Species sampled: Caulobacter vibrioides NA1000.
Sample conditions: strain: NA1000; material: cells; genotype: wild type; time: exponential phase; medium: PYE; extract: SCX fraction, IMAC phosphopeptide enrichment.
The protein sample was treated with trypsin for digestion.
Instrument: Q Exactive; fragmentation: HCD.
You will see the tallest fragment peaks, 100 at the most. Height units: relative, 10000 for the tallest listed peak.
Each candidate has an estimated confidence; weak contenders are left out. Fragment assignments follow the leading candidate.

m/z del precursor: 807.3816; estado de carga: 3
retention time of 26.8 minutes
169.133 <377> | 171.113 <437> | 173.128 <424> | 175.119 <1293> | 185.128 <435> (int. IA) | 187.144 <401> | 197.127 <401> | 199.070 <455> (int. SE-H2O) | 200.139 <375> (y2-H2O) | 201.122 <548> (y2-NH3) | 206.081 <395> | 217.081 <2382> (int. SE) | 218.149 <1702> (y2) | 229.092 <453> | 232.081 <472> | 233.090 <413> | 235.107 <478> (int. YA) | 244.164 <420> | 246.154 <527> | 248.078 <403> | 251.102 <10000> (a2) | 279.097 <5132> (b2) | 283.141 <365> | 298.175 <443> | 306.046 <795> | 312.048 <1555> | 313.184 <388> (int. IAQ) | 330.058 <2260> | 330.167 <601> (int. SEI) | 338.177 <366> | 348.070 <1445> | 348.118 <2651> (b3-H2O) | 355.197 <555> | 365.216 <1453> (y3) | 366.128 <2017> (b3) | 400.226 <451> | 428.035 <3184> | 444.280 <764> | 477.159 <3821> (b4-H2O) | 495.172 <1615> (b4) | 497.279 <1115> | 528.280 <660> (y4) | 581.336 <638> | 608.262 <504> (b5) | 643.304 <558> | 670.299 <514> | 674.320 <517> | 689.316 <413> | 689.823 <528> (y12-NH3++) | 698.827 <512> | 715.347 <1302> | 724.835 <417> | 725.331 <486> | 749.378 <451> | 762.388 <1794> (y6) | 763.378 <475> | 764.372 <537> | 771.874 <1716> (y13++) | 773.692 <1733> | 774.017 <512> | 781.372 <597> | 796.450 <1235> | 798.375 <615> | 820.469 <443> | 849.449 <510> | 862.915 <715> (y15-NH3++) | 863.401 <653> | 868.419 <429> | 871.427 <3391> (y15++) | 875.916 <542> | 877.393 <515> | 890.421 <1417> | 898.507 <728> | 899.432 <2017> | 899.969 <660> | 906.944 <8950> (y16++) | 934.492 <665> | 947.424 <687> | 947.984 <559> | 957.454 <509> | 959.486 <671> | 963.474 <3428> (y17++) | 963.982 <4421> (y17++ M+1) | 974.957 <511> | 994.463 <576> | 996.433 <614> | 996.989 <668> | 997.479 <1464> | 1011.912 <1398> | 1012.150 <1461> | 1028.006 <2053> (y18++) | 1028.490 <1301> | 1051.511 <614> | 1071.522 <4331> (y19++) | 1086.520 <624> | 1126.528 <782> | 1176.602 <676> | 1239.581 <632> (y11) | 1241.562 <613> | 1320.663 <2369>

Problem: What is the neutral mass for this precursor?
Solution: 2419.123 Da, where the mass equals 3 times (m/z − 1.00728).

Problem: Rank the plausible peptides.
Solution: DYSEIAQAFRPGHADYAYFAK (confidence 0.99)

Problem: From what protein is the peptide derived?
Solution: Chorismate synthase (aroC, B8H3W7), residues 100 to 120.

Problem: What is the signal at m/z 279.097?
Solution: The peak at m/z 279.097 belongs to b2, i.e. the first 2 residues (DY), charge 1+.